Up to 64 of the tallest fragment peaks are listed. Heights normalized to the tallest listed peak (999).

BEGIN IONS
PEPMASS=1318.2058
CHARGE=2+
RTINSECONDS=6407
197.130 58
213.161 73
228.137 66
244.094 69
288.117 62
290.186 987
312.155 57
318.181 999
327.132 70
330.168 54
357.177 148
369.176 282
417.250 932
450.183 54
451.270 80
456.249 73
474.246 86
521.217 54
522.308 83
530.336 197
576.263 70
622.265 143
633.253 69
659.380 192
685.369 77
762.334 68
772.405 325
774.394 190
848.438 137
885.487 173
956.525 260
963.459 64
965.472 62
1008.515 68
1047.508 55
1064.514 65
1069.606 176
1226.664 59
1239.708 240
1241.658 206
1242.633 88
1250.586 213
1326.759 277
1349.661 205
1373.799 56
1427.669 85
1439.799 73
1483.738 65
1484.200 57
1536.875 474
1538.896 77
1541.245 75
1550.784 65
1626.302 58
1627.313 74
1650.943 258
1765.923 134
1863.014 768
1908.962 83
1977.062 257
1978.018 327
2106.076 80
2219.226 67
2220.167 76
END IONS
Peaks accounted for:
ion	m/z
y3+ +LYR	451.270
y4+ +A	522.308
y5+ +Y	685.369
y6+ +S	772.405
y7+ +L	885.487
y8+ +A	956.525
y9+ +I	1069.606
y11+ +GI	1239.708
y12+ +S	1326.759
y14+ +PI	1536.875
y15+ +N	1650.943
y16+ +D	1765.923
y17+ +P	1863.014
y18+ +N	1977.062
y19+ +E	2106.076
b2+ +(cam)-FL	318.181
b3+ +V	417.250
b4+ +L	530.336
b5+ +E	659.380
a2+	290.186
internal LV	213.161
internal EN	244.094
internal NPD	327.132
internal LEN	357.177
internal VLEN	456.249
Putative peptide: (cam)-FLVLENPDNPISGIIALSYALYR (favoured, 75%)
Neutral mass: 2634.397 Da

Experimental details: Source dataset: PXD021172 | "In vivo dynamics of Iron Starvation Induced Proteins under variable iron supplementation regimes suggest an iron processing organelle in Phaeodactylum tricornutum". The biological source of the sample is Phaeodactylum tricornutum. The sample: material: cells. The peptides result from digestion with trypsin. Acquisition instrument: Q Exactive Plus.